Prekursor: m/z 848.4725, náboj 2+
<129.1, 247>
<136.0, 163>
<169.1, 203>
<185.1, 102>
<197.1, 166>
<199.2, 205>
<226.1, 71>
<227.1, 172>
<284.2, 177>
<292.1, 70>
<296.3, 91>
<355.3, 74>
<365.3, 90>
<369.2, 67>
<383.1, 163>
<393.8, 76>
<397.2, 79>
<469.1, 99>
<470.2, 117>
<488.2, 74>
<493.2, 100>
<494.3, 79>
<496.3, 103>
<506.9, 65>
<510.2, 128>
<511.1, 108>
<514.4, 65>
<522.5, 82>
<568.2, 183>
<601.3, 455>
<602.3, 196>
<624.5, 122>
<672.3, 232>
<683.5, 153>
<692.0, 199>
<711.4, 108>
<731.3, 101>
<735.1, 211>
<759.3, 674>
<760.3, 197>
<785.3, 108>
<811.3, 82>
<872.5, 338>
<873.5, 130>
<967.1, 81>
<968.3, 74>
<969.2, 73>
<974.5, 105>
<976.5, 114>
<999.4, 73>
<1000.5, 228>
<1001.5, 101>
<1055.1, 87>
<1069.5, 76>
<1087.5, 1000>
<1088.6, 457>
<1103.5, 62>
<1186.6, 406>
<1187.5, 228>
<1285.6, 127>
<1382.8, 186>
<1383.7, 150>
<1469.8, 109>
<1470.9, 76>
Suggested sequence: LLSPVVSQISAPQSNR
Confidence in the match: firm, 99%
Molecular formula: C73H126N22O24
Monoisotopic mass: 1694.9315 Da
Precursor mass error: -0.6 ppm
Share of listed intensity explained: 60%
Bonds covered: 10 of 15
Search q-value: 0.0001
Residues whose order the peaks leave open: P12-R16
Fragment annotation: {"a2": 199.2, "b2": 227.1, "b3-H2O": 296.3, "a4": 383.1, "b5": 510.2, "y5": 601.3, "y5 13C": 602.3, "y6": 672.3, "y13²⁺": 692.0, "y7": 759.3, "y7 13C": 760.3, "y8": 872.5, "y8 13C": 873.5, "y9": 1000.5, "y9 13C": 1001.5, "y10-H2O": 1069.5, "y10": 1087.5, "y10 13C": 1088.6, "y11": 1186.6, "y11 13C": 1187.5, "y12": 1285.6, "y13": 1382.8, "y13 13C": 1383.7, "y14": 1469.8, "y14 13C": 1470.9}

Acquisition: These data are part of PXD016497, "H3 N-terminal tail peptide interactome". The sample material stems from Xenopus laevis. Recorded for this sample: material: egg extract; extract: biotinylated H3.3 N-terminal tail peptide pull-down, streptavidin beads. The proteins were cleaved with trypsin. Spectra were recorded on Orbitrap Fusion using HCD fragmentation. The fragment scans are low resolution (about ±0.5 m/z).